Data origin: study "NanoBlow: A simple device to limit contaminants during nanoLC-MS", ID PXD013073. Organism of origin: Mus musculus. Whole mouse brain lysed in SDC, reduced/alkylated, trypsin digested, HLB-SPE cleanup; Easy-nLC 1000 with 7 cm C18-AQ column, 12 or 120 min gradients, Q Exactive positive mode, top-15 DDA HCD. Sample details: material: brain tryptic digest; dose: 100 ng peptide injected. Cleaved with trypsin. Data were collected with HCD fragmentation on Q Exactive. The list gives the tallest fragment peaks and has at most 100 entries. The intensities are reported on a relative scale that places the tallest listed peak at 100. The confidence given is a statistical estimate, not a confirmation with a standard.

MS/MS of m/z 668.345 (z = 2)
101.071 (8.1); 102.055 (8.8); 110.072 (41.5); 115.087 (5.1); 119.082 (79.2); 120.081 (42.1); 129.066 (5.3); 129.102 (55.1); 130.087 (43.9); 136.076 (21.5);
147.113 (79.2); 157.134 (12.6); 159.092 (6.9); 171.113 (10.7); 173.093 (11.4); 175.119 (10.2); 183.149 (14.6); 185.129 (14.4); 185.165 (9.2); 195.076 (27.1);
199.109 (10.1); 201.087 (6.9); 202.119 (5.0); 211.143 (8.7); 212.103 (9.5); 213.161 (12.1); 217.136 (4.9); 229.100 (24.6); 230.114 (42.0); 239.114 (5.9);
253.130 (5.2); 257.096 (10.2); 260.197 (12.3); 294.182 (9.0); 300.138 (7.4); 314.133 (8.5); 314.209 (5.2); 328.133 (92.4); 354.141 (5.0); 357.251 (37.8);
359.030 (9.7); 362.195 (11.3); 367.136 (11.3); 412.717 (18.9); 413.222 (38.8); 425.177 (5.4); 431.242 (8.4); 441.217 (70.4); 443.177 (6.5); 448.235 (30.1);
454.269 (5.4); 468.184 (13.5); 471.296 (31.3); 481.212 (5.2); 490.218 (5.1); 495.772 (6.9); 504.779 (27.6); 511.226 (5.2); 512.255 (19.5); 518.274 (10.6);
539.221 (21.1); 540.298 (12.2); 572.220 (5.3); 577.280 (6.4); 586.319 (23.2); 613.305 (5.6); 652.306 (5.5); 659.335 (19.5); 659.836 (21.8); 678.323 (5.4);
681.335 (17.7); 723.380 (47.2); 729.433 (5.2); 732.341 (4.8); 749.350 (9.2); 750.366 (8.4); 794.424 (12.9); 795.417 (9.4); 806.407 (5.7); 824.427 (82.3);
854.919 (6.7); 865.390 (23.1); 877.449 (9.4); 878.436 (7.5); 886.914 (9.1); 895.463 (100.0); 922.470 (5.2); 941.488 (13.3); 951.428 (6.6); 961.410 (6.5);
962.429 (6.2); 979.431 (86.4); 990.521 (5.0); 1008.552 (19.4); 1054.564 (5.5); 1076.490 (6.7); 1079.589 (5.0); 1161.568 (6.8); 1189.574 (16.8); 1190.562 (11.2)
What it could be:
  (ac)-M(ox)PKPTHYYIK (firm)
Molecular formula: C63H94N14O16S; Explained intensity: 30%; From protein: Transformation/transcription domain-associated protein (Trrap, Q80YV3); Organism: Mus musculus
Assignments: 110.07 H immonium, 129.10 y1-H2O, 130.09 y1-NH3, 136.08 Y immonium, 147.11 y1, 260.20 y2, 362.20 y5++, 412.72 y6++, 512.26 b4, 577.28 internal HYYI, 586.32 y4, 613.31 b5, 659.34 prec-H2O++, 659.84 prec-NH3++, 723.38 y5, 732.34 b6-H2O, 750.37 b6, 806.41 y6-H2O, 824.43 y6, 1076.49 b8, 1189.57 b9
Likely interfering peptide: TQPTDEEM(ox)LFIYSHFK (3+, m/z 667.98): 230.11 b2, 294.18 y2, 431.24 y3, 518.27 y4, 681.34 y5, 794.42 y6, 941.49 y7